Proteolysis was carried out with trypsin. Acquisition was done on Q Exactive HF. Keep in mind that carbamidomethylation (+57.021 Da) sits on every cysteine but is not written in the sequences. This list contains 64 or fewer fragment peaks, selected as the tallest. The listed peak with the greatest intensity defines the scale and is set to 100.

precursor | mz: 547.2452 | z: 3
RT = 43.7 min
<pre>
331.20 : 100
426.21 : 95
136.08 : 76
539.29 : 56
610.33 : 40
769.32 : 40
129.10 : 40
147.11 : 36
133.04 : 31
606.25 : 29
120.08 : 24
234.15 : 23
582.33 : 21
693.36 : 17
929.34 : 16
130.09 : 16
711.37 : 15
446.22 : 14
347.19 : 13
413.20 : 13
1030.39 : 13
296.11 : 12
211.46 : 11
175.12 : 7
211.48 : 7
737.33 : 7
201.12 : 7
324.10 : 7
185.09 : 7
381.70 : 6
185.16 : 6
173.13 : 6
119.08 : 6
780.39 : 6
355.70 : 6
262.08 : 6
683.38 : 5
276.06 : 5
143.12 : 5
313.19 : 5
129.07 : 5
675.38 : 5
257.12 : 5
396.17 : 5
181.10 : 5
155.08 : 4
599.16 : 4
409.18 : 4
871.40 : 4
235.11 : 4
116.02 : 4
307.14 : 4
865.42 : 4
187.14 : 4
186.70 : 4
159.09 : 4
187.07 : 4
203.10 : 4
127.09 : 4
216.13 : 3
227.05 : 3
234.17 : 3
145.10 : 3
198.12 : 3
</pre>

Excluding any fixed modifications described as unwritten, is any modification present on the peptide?
Negative.

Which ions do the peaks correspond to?
147.11,y1 +K
234.15,y2 +S
331.20,y3 +P
446.22,y4 +D
606.25,y5 +C
769.32,y6 +Y
929.34,y7 +C
1030.39,y8 +T
426.21,b4
539.29,b5 +I
610.33,b6 +A
711.37,b7 +T
871.40,b8 +C
129.10,y1-H2O
130.09,y1-NH3
216.13,y2-H2O
313.19,y3-H2O
409.18,b4-NH3
693.36,b7-H2O
347.19,b7-H2O++
582.33,a6
683.38,a7
127.09,internal-PG-CO
155.08,internal-PG
185.09,internal-PS
262.08,internal-TC
276.06,internal-CD
296.11,internal-CY-CO
324.10,internal-CY
599.16,internal-CYCD
133.04,Imm-C(cam)
136.08,Imm-Y

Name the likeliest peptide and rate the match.
RPGDIATCYCDPSK, very strong, 99%